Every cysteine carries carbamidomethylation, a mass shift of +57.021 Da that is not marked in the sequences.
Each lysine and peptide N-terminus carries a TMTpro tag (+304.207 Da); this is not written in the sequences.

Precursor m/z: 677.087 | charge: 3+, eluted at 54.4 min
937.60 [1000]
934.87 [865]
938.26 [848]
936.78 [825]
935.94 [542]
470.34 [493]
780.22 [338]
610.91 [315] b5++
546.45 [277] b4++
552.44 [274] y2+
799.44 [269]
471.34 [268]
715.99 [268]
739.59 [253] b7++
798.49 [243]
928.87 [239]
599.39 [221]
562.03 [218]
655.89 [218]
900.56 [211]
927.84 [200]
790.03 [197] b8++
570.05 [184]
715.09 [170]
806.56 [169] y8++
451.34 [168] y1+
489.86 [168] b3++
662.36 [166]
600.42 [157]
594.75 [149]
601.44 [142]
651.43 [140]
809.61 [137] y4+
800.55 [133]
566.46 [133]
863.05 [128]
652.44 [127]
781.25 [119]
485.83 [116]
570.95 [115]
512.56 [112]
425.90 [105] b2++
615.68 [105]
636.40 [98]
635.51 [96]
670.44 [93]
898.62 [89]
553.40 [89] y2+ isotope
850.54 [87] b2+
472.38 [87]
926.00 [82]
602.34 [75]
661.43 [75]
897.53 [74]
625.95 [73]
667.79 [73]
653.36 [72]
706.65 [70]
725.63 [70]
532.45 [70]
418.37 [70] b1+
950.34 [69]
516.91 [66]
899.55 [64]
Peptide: LKQIEEQTK
Estimated probability: 99%
Formula: C72[13C]21H160N16[15N]6O26
Theoretical neutral mass: 2028.2401 Da
Share of listed intensity explained: 18%
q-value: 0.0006
Protein: Moesin (MSN, P26038)
Residues: 351-359
Organism: Homo sapiens

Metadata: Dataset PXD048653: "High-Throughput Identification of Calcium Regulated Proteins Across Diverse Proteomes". Derived from Homo sapiens. Sample details: strain: HEK293T; material: cell lysate, soluble fraction after heating; treatment: thermal gradient 42-62 °C (PISA); fraction: 2. The protease used was trypsin. Instrument = Orbitrap Eclipse; fragmentation = CID. Fragments were measured at unit resolution, so match them within 0.5 m/z.